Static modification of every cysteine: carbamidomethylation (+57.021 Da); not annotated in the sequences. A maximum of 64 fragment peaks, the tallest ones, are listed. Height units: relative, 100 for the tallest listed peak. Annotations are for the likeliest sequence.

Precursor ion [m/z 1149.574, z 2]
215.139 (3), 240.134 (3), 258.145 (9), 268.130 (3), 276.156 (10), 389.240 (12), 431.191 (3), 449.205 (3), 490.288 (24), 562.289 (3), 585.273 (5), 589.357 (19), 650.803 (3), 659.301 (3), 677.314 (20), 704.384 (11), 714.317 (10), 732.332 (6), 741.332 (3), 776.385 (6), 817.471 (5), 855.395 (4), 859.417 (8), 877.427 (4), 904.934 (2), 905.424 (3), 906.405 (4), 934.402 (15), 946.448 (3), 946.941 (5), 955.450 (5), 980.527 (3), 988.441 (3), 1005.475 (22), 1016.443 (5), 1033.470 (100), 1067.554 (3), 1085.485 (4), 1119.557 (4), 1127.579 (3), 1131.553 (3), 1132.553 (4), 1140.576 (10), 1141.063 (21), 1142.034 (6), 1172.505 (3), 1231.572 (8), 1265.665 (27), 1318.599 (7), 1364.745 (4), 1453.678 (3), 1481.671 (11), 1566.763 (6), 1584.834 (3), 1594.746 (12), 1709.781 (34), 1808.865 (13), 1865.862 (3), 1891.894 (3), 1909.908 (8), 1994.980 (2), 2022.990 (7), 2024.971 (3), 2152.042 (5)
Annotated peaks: 276.16 is y2; 389.24 is y3; 490.29 is y4; 589.36 is y5; 704.38 is y6; 817.47 is y7; 980.53 is y8; 1067.55 is y9; 1265.67 is y11; 1364.75 is y12; 1584.83 is y14; 585.27 is b5; 714.32 is b6; 934.40 is b8; 1033.47 is b9; 1231.57 is b11; 1318.60 is b12; 1481.67 is b13; 741.33 is b13^2+; 1594.75 is b14; 1709.78 is b15; 855.40 is b15^2+; 1808.87 is b16; 904.93 is b16^2+; 1909.91 is b17; 955.45 is b17^2+; 2022.99 is b18; 2152.04 is b19; 258.15 is y2-H2O; 1016.44 is b9-NH3; 650.80 is b12-H2O^2+; 732.33 is b13-H2O^2+; 1891.89 is b17-H2O; 946.45 is b17-H2O^2+; 946.94 is b17-NH3^2+; 906.41 is a8; 1005.48 is a9; 1453.68 is a13; 1566.76 is a14; 1994.98 is a18; 1140.58 is prec-H2O^2+; 1141.06 is prec-NH3^2+; 215.14 is int TL; 449.21 is int EGYV; 562.29 is int PTSYI; 677.31 is int PTSYID
Ranking:
1) RQNGEEGYVPTSYIDVTLEK | 99%
Elemental formula: C100H156N26O36
Monoisotopic mass: 2297.1176 Da
Backbone bonds with an ion: 13 of 19
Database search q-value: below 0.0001
Residues whose order the peaks leave open: R1-E5, G7-Y8, P10-T11

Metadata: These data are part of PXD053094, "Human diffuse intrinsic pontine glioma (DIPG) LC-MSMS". Origin (species): Homo sapiens. Experimental condition: material: anti-Flag immunoprecipitate from whole-cell lysate; extract: Flag affinity pull-down, SDS-PAGE gel bands. The enzyme used for digestion was trypsin. Tandem mass spectra were obtained on Q Exactive HF by means of HCD fragmentation.